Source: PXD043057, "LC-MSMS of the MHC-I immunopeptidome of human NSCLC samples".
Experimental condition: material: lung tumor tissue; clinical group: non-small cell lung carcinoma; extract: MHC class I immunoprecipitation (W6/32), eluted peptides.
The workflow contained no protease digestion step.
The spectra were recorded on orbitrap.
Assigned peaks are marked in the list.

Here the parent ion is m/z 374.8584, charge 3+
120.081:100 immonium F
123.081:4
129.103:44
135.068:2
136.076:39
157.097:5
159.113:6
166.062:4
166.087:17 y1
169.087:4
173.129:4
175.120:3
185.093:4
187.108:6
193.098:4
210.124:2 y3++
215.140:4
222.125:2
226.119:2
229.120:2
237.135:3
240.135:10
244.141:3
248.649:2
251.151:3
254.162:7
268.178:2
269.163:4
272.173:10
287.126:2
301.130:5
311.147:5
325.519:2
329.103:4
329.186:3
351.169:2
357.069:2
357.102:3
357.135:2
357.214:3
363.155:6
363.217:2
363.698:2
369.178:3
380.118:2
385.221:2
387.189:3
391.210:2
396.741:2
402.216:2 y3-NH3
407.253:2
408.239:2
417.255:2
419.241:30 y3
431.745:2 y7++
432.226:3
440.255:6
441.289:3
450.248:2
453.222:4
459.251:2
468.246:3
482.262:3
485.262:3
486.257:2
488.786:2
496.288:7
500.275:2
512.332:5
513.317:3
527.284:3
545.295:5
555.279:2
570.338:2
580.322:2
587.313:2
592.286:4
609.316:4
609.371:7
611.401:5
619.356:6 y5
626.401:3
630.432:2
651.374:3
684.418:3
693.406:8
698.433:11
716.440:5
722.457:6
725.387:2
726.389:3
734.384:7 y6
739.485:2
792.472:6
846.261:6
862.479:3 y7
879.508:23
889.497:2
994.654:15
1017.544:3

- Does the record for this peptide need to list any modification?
  No reportable modification.

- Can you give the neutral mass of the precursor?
  The expression (m/z − 1.00728) × 3 evaluates to 1121.553 Da.

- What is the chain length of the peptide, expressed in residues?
  The peptide has 9 residues.

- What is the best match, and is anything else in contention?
  MEKDSLPRF, probability 0.99